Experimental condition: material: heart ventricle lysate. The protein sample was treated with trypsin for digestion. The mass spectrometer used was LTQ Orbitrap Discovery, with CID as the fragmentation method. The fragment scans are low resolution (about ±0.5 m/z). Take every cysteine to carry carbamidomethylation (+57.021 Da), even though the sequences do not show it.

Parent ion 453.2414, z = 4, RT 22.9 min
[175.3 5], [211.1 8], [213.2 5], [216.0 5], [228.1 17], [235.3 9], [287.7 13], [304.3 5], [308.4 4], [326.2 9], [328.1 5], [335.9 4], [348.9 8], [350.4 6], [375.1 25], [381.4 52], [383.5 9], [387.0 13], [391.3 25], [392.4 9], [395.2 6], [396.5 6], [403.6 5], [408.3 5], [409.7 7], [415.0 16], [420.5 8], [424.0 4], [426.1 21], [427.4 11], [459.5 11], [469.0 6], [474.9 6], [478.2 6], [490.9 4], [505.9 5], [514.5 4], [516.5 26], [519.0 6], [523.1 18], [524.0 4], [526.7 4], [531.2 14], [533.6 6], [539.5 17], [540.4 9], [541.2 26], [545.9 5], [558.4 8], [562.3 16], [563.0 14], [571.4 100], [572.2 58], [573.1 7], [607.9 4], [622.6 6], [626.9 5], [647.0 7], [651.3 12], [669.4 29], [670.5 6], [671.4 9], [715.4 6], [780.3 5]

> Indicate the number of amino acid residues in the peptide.
15 residues long.

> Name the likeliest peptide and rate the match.
ARPESKPHKQM(+15.99)LSER 0.99

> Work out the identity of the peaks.
- 211.1: b2-NH3
- 228.1: b2
- 304.3: y2
- 326.2: y5++ or b6-H2O++
- 381.4: y9+++
- 391.3: y3
- 392.4: y3 iso1
- 516.5: b9++
- 523.1: y8++
- 541.2: b5
- 571.4: y9++
- 651.3: y5
- 669.4: b6
- 670.5: b6 iso1

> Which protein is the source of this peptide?
Atypical kinase COQ8A, mitochondrial (Coq8a, Q60936), residues 183 to 197.

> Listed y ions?
y2, y3, y5, y8 and y9.

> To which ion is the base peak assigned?
The peak at m/z 571.4 comes from y9++, that is, the last 9 residues (PHKQMLSER), charge 2+.

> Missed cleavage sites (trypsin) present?
1: after K9.